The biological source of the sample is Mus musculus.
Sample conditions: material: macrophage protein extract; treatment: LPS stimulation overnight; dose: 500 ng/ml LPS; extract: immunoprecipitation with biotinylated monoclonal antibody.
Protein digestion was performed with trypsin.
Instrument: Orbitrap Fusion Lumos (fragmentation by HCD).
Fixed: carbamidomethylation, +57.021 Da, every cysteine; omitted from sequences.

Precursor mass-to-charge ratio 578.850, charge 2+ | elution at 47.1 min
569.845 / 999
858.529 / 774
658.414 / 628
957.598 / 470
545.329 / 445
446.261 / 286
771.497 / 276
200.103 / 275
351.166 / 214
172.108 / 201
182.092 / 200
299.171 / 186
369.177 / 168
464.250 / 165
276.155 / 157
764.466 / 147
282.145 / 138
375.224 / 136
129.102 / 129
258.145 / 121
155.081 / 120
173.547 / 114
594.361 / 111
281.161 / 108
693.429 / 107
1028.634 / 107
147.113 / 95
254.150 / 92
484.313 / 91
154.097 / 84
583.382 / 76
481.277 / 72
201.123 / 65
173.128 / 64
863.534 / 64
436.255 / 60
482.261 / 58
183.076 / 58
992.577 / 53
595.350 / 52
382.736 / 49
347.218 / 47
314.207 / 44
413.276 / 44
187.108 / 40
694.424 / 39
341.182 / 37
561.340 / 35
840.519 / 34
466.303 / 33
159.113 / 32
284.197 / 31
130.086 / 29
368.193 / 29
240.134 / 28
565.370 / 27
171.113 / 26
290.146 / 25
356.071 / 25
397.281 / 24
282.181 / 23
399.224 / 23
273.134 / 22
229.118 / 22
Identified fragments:
m/z 147.113: y1 +K
m/z 276.155: y2 +E
m/z 375.224: y3 +V
m/z 446.261: y4 +A
m/z 545.329: y5 +V
m/z 658.414: y6 +I
m/z 771.497: y7 +L
m/z 858.529: y8 +S
m/z 957.598: y9 +V
m/z 1028.634: y10 +A
m/z 200.103: b2 +QA
m/z 299.171: b3 +V
m/z 129.102: y1-H2O
m/z 130.086: y1-NH3
m/z 258.145: y2-H2O
m/z 840.519: y8-H2O
m/z 182.092: b2-H2O
m/z 183.076: b2-NH3
m/z 281.161: b3-H2O
m/z 282.145: b3-NH3
m/z 368.193: b4-H2O
m/z 369.177: b4-NH3
m/z 481.277: b5-H2O
m/z 482.261: b5-NH3
m/z 594.361: b6-H2O
m/z 595.350: b6-NH3
m/z 693.429: b7-H2O
m/z 764.466: b8-H2O
m/z 863.534: b9-H2O
m/z 992.577: b10-H2O
m/z 172.108: a2
m/z 569.845: precursor-H2O^2
m/z 159.113: int(VS-CO)
m/z 171.113: int(AV)
m/z 173.128: int(SL-CO)
m/z 187.108: int(VS)
m/z 201.123: int(SL)
m/z 229.118: int(VE)
m/z 284.197: int(IVA)
m/z 314.207: int(SLI)
m/z 397.281: int(LIVA)
m/z 399.224: int(VAVE)
m/z 413.276: int(VSLI)
Match: QAVSLIVAVEK - 99%
Modifications: none
Theoretical neutral mass: 1155.6863 Da
Intensity explained: 84%
Bonds covered: 10 of 10
Observed mass: 1155.685 Da